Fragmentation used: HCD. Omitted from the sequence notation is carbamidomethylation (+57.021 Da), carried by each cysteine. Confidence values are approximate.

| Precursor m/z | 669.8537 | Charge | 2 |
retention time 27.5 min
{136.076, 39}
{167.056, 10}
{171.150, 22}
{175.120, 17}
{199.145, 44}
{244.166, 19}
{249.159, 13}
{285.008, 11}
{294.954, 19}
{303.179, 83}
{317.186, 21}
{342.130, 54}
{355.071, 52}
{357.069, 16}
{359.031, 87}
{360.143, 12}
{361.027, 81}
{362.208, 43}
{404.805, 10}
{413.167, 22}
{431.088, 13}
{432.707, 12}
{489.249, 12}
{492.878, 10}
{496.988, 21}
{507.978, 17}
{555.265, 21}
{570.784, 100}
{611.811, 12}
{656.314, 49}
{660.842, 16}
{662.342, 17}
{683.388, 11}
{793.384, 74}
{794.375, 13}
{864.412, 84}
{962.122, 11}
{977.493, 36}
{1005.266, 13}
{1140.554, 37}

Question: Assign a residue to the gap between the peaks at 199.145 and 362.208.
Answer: They sit 163.063 apart, and that matches tyrosine (Y) (residue mass 163.063).

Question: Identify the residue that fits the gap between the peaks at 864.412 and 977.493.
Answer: The difference is 113.081, which corresponds to leucine or isoleucine (L/I), residue mass 113.084.

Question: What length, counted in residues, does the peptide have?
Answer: Length: 12 residues.

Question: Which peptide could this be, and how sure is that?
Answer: VVYLAHTHDGAR
Estimated probability: 0.99

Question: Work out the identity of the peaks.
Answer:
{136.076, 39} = Imm-Y
{167.056, 10} = unassigned
{171.150, 22} = a2
{175.120, 17} = y1
{199.145, 44} = b2
{244.166, 19} = unassigned
{249.159, 13} = unassigned
{285.008, 11} = unassigned
{294.954, 19} = unassigned
{303.179, 83} = y3
{317.186, 21} = unassigned
{342.130, 54} = unassigned
{355.071, 52} = unassigned
{357.069, 16} = unassigned
{359.031, 87} = unassigned
{360.143, 12} = unassigned
{361.027, 81} = unassigned
{362.208, 43} = b3
{404.805, 10} = unassigned
{413.167, 22} = unassigned
{431.088, 13} = unassigned
{432.707, 12} = y8²⁺
{489.249, 12} = y9²⁺
{492.878, 10} = unassigned
{496.988, 21} = unassigned
{507.978, 17} = unassigned
{555.265, 21} = y5
{570.784, 100} = y10²⁺
{611.811, 12} = y11-NH3²⁺
{656.314, 49} = y6
{660.842, 16} = prec-H2O²⁺
{662.342, 17} = unassigned
{683.388, 11} = b6
{793.384, 74} = unassigned
{794.375, 13} = unassigned
{864.412, 84} = y8
{962.122, 11} = unassigned
{977.493, 36} = y9
{1005.266, 13} = unassigned
{1140.554, 37} = y10

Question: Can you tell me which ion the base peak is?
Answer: The ion observed at m/z 570.784 is y10²⁺. It represents the last 10 residues (YLAHTHDGAR), charge 2+.

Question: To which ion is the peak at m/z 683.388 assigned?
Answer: m/z 683.388: b6, the first 6 residues (VVYLAH), charge 1+.

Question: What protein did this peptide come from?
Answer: Pumilio homolog 3 (PUM3, Q15397), residues 355 to 366.

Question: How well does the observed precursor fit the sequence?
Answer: Calc. m/z 669.8493, error +6.6 ppm.